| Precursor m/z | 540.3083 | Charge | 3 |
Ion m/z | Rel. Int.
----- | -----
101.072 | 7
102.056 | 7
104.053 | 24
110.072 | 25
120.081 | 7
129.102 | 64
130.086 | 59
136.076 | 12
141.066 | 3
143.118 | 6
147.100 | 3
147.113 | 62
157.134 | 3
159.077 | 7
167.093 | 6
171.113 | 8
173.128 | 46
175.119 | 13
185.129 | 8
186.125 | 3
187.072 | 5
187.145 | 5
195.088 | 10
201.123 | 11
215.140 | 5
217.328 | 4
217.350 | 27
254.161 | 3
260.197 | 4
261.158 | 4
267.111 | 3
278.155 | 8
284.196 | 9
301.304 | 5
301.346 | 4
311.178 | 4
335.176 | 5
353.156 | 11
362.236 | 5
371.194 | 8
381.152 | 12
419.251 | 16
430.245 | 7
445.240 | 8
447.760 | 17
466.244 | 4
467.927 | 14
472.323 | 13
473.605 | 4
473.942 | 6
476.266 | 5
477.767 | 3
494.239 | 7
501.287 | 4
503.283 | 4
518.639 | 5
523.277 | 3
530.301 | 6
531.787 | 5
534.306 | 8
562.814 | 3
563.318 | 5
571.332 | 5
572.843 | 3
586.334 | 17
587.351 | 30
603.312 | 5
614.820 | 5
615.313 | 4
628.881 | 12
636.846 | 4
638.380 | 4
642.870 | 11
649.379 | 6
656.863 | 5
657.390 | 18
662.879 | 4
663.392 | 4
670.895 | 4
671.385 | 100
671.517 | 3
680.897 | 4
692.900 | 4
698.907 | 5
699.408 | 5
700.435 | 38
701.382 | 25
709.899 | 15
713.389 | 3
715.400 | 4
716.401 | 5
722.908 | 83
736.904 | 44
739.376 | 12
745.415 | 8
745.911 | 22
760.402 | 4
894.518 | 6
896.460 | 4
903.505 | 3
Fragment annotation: 104.05 immonium M, 129.10 y1-H2O, 130.09 y1-NH3, 136.08 immonium Y, 147.11 y1, 173.13 a2, 201.12 b2, 278.16 y2, 335.18 y3, 362.24 b6++, 430.25 y4-H2O, 473.61 y12+++, 473.94 y12+++ isotope, 534.31 prec-H2O+++, 586.33 b10++, 642.87 b11++, 662.88 b12-NH3++, 671.39 b12++, 701.38 y12-NH3++, 709.90 y12++, 736.90 b13++, 896.46 y8
Proposed peptide: SLPLRRPSYTLGMK - probable, 90%
Modifications: none | Elemental formula: C72H123N21O19S | Calculated mass: 1617.9025 Da | Explained intensity: 45% | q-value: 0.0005 | Source protein: Signal-induced proliferation-associated 1-like protein 1 (Sipa1l1, Q8C0T5) | Residues: 1604-1617

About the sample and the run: The sample analysed here came from Mus musculus. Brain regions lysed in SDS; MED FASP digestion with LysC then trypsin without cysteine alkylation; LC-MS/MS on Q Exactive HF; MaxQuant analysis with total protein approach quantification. Conditions of this sample: strain: C57BL/10J; extract: SDS lysate, MED FASP LysC and trypsin digest. The proteins were cleaved with trypsin. The measurements used Q Exactive HF as the mass spectrometer and HCD for fragmentation.